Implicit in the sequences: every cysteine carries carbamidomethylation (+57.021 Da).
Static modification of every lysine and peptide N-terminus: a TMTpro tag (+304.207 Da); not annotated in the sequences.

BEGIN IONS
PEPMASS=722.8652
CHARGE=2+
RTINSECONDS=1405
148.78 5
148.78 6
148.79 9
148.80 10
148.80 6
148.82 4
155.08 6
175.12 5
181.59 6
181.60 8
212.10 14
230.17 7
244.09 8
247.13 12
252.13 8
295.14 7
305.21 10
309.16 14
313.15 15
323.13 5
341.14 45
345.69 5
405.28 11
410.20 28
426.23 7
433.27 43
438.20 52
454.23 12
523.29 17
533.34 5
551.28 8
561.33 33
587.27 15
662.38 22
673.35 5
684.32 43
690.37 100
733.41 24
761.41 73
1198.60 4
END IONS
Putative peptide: QQEAPPGGEID (99%)
Monoisotopic mass: 1443.7166 Da
Mass error: -0.5 ppm
Intensity explained: 79%
Bonds covered: 6 of 10
Neutral mass: 1443.716 Da
Order not fixed by the main ion series: P6-E9, I10-D11
Annotated peaks: 247.13 y2; 587.27 y6; 684.32 y7; 433.27 b1; 561.33 b2; 690.37 b3; 761.41 b4; 1198.60 b9; 673.35 b3-17; 405.28 a1; 533.34 a2; 662.38 a3; 733.41 a4; 155.08 internal PG; 212.10 internal PGG; 244.09 internal GGE; 252.13 internal PPG; 309.16 internal PPGG; 341.14 internal PGGE; 438.20 internal PPGGE; 454.23 internal PGGEI; 551.28 internal PPGGEI; 305.21 cleaved tag

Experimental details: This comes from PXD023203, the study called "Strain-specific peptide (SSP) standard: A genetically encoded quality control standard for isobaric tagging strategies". Organism: Mus musculus. Conditions of this sample: material: liver; mixed channels: liver from 8 mouse strains (129S1/SvImJ, A/J, C57BL/6J, CAST/EiJ, NOD/ShiLtJ, NZO/HlLtJ, PWK/PhJ, WSB/EiJ). Cleavage enzyme: trypsin. Which instrument and fragmentation? Orbitrap Eclipse and HCD.